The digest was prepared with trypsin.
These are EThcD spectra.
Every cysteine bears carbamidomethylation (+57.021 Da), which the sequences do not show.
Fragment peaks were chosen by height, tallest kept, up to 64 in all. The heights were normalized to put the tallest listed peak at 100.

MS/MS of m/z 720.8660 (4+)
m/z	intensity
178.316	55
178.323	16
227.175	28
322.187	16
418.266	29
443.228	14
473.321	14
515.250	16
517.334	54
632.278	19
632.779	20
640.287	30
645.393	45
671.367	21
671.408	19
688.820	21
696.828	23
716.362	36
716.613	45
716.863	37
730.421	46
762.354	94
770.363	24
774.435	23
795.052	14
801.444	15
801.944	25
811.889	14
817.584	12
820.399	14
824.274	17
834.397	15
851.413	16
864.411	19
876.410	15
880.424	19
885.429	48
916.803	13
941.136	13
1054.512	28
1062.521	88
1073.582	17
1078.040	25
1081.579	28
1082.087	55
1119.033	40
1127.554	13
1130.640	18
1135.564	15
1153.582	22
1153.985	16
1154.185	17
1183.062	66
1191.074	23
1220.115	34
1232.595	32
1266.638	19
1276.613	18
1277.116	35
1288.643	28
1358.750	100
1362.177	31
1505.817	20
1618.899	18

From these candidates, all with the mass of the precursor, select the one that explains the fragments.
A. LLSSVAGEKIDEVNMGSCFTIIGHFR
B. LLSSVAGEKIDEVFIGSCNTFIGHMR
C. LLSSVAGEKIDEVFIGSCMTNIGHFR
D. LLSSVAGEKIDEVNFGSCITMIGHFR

Option C, LLSSVAGEKIDEVFIGSCMTNIGHFR.

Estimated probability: 99%
Ion assignments:
c13+	1358.75
z13++	762.35
y18++	1062.52
z21++	1183.06
c5+	517.33
y24+++	885.43
p-NH3++++	716.61
c7+	645.39
z19++	1119.03
p-NH3++++ 13C	716.86
p-H2O++++	716.36
c23++	1220.12
z22++	1232.60
c25++	1362.18
y11++	640.29
c4+	418.27
c24++	1288.64
z18++	1054.51
b2+	227.18
c20++	1078.04
b15++ 13C	801.94
y13++	770.36
c8+	774.44
y21++	1191.07
y12++	696.83
b13++	671.37
z12++	688.82
z11++ 13C	632.78
c14+	1505.82
z11++	632.28
c11+	1130.64
c15+	1618.90
y2+	322.19
b15++	801.44
z15++	876.41
z3+	443.23
z14++	811.89